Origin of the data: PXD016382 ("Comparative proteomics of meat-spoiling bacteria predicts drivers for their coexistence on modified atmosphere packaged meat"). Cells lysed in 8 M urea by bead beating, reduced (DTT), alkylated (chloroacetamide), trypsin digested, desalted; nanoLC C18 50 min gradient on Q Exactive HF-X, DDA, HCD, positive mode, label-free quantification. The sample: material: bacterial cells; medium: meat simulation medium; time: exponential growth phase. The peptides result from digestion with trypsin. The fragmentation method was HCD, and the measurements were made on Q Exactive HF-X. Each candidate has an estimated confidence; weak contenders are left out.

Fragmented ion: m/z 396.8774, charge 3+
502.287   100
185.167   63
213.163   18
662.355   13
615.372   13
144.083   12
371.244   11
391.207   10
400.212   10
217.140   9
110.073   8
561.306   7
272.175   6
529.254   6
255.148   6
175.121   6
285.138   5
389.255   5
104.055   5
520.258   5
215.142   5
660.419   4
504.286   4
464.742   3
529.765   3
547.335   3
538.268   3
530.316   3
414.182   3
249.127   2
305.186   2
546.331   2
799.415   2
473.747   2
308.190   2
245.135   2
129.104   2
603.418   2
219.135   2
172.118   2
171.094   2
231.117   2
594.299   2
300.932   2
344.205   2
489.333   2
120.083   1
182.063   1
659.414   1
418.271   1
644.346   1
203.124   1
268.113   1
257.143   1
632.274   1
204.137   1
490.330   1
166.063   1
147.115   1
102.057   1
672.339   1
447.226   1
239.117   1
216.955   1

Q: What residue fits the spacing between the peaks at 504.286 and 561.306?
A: gap=57.020; residue=glycine (G); residue mass=57.021

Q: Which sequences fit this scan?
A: IEFHTGDTLR
Certainty: 0.99

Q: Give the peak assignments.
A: 175.121 [y1], 389.255 [y3], 504.286 [y4], 561.306 [y5], 662.355 [y6], 799.415 [y7], 400.212 [y7(2+)], 473.747 [y8(2+)], 538.268 [y9(2+)], 371.244 [y3-H2O], 644.346 [y6-H2O], 391.207 [y7-H2O(2+)], 464.742 [y8-H2O(2+)], 215.142 [a2], 414.182 [int EFH], 102.057 [imm E], 110.073 [imm H], 120.083 [imm F]